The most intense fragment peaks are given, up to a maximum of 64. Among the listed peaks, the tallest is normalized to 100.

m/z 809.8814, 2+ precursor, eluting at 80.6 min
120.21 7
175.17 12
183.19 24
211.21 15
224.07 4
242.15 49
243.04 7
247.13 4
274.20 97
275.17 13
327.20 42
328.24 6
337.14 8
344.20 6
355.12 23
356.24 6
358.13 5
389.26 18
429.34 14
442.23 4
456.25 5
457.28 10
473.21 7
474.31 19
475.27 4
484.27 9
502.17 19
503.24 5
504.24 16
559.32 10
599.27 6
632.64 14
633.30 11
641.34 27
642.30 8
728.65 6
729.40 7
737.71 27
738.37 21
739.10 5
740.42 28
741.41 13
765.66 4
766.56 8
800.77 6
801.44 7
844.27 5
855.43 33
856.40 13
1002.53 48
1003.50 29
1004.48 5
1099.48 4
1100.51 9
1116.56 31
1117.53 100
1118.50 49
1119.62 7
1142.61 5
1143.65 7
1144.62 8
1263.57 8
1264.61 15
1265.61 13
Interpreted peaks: 120.21 is imm. F; 175.17 is y1; 224.07 is b3-H2O; 242.15 is b3; 274.20 is y2; 327.20 is a4; 337.14 is b4-H2O; 355.12 is b4; 356.24 is b4 isotope; 389.26 is y3; 474.31 is a5; 484.27 is b5-H2O; 502.17 is b5 or y8++; 504.24 is y4; 559.32 is y9++; 599.27 is b6-H2O; 641.34 is y5; 642.30 is y5 isotope; 740.42 is y6; 741.41 is y6 isotope; 766.56 is y13++; 855.43 is y7; 856.40 is y7 isotope; 1002.53 is y8; 1003.50 is y8 isotope; 1099.48 is y9-H2O; 1100.51 is y9-NH3; 1117.53 is y9; 1118.50 is y9 isotope; 1264.61 is y10; 1265.61 is y10 isotope
Call: SGPLFS[Formyl]FDVHDDVR
Confidence in the match: 0.90
Alternative assignments: none
Monoisotopic mass: 1617.7423 Da
Precursor mass error: +3.6 ppm
Backbone bonds with an ion: 12 of 13
Protein: Protein FAM50B (FAM50B, Q9Y247)
Taxon: Homo sapiens
Observed mass: 1617.748 Da

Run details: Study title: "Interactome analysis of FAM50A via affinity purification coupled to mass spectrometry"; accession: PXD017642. Sampled organism(s): Homo sapiens. Conditions of this sample: strain: HEK-293T/17; material: cells, whole-cell extract; extract: streptavidin affinity purification, on-bead tryptic digest. Proteins were digested with trypsin. Instrument used: Orbitrap Fusion. Fragmentation used: HCD. Expect fragment mass errors of up to 0.5 m/z.